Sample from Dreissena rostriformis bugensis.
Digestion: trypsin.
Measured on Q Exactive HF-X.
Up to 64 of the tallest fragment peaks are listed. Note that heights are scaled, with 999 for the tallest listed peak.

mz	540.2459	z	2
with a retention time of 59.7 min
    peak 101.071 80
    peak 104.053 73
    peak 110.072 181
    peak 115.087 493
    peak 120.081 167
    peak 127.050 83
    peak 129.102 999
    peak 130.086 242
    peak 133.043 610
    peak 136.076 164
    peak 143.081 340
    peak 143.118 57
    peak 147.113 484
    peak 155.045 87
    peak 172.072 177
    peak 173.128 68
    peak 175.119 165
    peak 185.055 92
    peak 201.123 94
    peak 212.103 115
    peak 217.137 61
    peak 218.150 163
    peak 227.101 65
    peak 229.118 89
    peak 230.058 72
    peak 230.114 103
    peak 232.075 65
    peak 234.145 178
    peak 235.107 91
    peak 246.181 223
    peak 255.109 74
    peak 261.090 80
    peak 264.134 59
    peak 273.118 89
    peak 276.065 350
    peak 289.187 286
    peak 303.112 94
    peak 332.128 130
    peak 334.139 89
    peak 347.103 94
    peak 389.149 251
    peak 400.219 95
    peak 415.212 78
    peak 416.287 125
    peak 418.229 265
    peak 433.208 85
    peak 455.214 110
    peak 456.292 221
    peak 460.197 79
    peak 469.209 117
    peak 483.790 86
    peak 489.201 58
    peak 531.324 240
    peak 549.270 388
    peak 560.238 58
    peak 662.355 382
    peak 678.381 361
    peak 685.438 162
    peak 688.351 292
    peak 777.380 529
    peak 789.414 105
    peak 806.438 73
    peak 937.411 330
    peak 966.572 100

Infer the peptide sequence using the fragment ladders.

Precursor m/z 540.2459, charge 2+, neutral mass 1078.477 Da.

y ions read from the C-terminal end; the starting point is water plus a proton (19.018):
y1 147.113: +128.095 = K
y2 218.150: +71.037 = A
y3 289.187: +71.037 = A
y4 418.229: +129.042 = E
y5 549.270: +131.041 = M
y6 662.355: +113.085 = L/I
y7 777.380: +115.025 = D
y8 937.411: +160.031 = C(+57.02)
Going from the last y ion to the whole peptide (MH+): 142.07 = possibly A + A

b series, read from the N-terminus, beginning at a proton (1.007):
b2 143.081: +142.074 = possibly A + A
b3 303.112: +160.031 = C(+57.02)

Partial sequence: {142.074}C[Carbamidomethyl]DLMEAAK. L is written for L/I.

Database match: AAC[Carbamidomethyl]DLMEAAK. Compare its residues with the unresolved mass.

142.074: AA, 142.074 by calculation
Whole peptide: calculated 1078.479 Da, measured 1078.477.

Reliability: 99%
Identified fragments: {"y1": 147.113, "y2": 218.150, "y3": 289.187, "y4": 418.229, "y5": 549.270, "y6": 662.355, "y7": 777.380, "y8": 937.411, "y8^2": 469.209, "b2": 143.081, "b3": 303.112, "y1-H2O": 129.102, "y1-NH3": 130.086, "y2-NH3": 201.123, "y4-H2O": 400.219, "a2": 115.087, "MEA internal": 332.128, "AC[Carbamidomethyl]D internal": 347.103, "C[Carbamidomethyl]DL internal": 389.149, "DLME internal": 489.201, "imm(M)": 104.053, "imm(C(cam))": 133.043}